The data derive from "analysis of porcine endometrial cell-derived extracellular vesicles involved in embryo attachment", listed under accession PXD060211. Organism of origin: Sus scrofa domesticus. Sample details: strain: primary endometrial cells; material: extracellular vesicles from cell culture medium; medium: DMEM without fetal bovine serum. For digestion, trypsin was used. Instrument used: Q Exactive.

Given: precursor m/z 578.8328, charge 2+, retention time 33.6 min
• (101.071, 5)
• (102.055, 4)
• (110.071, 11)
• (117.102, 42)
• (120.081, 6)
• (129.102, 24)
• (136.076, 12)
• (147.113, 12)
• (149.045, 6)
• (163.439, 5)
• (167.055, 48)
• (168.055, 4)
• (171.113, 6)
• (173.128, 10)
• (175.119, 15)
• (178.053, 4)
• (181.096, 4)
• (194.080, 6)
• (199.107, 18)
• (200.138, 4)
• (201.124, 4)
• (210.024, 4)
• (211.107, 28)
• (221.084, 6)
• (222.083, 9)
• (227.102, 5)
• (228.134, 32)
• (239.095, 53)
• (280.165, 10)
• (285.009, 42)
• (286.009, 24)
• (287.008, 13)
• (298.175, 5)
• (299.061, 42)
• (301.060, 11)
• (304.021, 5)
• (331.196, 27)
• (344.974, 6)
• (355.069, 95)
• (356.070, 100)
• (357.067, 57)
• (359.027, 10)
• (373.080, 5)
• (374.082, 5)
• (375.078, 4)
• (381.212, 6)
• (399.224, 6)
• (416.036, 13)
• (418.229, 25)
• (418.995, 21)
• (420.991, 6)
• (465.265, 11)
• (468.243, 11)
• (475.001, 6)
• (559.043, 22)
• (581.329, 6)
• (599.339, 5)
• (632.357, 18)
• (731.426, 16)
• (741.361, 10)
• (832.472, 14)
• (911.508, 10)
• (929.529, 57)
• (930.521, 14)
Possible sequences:
  VQPTVTISPSK - 0.99
Modifications: none
Elemental formula: C51H89N13O17
Theoretical neutral mass: 1155.6499 Da
Precursor error: +1.0 ppm
Share of listed intensity explained: 28%
Cleavages seen: 7 of 10
Observed mass: 1155.651 Da
Order taken from the database: V1-Q2, T6-I7, P9-S10
Fragment annotation:
101.07 imm. Q
129.10 y1-H2O
147.11 y1
200.14 a2
211.11 b2-NH3
228.13 b2
280.17 int(PTV-H2O)
298.18 int(PTV)
331.20 y3
399.22 int(PTVT)
418.23 y4
465.27 y9++
599.34 int(PTVTIS)
632.36 y6
731.43 y7
832.47 y8
911.51 y9-H2O
929.53 y9